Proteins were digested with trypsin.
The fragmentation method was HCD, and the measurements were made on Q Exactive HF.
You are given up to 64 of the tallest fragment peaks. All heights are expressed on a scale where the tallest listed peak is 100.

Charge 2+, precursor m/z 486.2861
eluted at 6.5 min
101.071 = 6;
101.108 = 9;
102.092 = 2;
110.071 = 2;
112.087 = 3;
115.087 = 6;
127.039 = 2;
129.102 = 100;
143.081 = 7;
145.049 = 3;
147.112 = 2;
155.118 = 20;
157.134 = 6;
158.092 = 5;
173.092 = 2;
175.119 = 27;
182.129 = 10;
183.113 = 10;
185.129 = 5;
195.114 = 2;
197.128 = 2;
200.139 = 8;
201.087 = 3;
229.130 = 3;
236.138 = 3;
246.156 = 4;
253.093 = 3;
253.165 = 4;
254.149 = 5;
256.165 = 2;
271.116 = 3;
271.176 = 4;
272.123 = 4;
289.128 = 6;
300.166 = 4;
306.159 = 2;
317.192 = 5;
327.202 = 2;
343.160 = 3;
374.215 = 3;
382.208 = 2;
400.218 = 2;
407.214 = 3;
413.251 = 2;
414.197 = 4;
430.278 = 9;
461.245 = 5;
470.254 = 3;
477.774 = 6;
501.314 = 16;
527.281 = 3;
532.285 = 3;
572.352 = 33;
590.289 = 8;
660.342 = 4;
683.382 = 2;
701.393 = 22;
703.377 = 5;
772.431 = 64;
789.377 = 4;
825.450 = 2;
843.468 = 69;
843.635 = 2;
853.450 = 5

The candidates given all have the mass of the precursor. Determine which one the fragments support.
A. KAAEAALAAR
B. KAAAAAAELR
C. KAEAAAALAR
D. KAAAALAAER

A.

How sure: 0.99
Fragment ions: 101.11 [a1], 112.09 [imm R-NH3], 115.09 [AA-CO internal], 143.08 [AA internal], 157.13 [AL-CO internal], 158.09 [y1-NH3], 173.09 [AE-CO internal], 175.12 [y1], 182.13 [b2-H2O], 183.11 [b2-NH3], 185.13 [AL internal], 200.14 [b2], 201.09 [AE internal], 229.13 [y2-NH3], 246.16 [y2], 253.17 [b3-H2O], 254.15 [b3-NH3], 256.17 [AAL internal], 271.18 [b3], 272.12 [AAE internal], 300.17 [y3-NH3], 317.19 [y3], 327.20 [AALA internal], 343.16 [AAEA internal], 382.21 [b4-H2O], 400.22 [b4], 413.25 [y4-NH3], 430.28 [y4], 477.77 [p-NH3^2+], 501.31 [y5], 572.35 [y6], 683.38 [y7-H2O], 701.39 [y7], 772.43 [y8], 825.45 [y9-H2O], 843.47 [y9]